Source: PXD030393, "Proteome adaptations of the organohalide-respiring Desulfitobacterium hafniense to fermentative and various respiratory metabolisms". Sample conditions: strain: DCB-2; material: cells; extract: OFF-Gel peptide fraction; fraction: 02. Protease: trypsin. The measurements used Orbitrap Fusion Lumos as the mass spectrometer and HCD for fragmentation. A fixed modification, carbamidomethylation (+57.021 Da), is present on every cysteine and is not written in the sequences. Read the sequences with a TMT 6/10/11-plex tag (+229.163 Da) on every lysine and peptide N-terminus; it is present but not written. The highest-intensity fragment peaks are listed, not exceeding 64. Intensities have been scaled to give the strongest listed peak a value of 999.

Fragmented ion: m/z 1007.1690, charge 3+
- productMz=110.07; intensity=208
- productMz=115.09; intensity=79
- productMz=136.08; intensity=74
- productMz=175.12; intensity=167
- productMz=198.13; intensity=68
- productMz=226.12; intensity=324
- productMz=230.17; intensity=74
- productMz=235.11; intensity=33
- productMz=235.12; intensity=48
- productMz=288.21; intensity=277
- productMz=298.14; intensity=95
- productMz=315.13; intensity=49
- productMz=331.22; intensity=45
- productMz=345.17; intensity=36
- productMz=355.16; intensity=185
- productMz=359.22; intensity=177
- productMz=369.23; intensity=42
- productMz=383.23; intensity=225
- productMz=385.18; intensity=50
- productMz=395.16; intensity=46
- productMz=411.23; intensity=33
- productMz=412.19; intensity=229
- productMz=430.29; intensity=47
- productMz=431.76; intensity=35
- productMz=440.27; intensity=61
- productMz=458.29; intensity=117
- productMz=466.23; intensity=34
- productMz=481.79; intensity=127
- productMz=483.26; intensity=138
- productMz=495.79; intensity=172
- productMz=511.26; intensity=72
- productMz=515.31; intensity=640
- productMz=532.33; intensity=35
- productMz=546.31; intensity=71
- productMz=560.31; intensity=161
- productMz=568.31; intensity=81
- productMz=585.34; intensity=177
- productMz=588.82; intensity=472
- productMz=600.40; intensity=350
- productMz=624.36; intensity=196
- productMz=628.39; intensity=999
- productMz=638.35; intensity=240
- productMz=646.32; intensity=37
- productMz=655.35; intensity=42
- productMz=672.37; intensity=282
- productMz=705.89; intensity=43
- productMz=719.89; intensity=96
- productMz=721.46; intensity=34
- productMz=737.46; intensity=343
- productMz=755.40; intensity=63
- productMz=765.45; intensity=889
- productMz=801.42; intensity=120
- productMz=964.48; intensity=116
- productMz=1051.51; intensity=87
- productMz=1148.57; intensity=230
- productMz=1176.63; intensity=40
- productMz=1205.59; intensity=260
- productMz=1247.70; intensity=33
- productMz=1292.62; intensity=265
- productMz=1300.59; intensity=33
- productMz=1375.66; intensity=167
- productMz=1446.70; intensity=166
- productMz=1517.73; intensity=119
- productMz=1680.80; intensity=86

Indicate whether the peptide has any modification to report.
Yes, the peptide has oxidation on M14.

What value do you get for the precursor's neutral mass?
With 1.00728 as the proton mass, (m/z − 1.00728) × 3 = 3018.485 Da.

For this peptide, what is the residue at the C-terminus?
Arginine, written R.

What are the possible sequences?
EVGIHPQEGVYAAM[Oxidation]SGPSYESPAEIR - very strong, 99%

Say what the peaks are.
* 628.39 = b4
* 765.45 = b5
* 515.31 = b3
* 588.82 = b9^2+
* 600.40 = a4
* 737.46 = a5
* 226.12 = internal PQ
* 672.37 = y6
* 288.21 = y2
* 1292.62 = y12
* 1205.59 = y11
* 638.35 = b10^2+
* 1148.57 = y10
* 412.19 = internal PQEG
* 383.23 = b5^2+
* 110.07 = immonium H
* 355.16 = internal PQE
* 359.22 = b1
* 585.34 = y5
* 495.79 = b7^2+
* 1375.66 = y13-CH4SO
* 175.12 = y1
* 1446.70 = y14-CH4SO
* 560.31 = b8^2+
* 801.42 = y7
* 1517.73 = y15-CH4SO
* 458.29 = b2
* 964.48 = y8
* 719.89 = b11^2+
* 298.14 = internal PAE
* 1051.51 = y9
* 1680.80 = y16-CH4SO
* 568.31 = y5-NH3
* 136.08 = immonium Y
* 230.17 = tag ion
* 511.26 = internal PQEGV
* 198.13 = internal PQ-CO
* 755.40 = b12^2+
* 440.27 = b2-H2O
* 385.18 = internal ESPA
* 315.13 = internal QEG
* 235.12 = internal HP
* 430.29 = a2
* 331.22 = a1
* 655.35 = y6-NH3
* 1176.63 = b9
* 431.76 = b6^2+
* 411.23 = internal PAEI
* 235.11 = internal YA

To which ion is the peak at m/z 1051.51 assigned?
Ion y9 is the peak at m/z 1051.51: the last 9 residues (SYESPAEIR), charge 1+.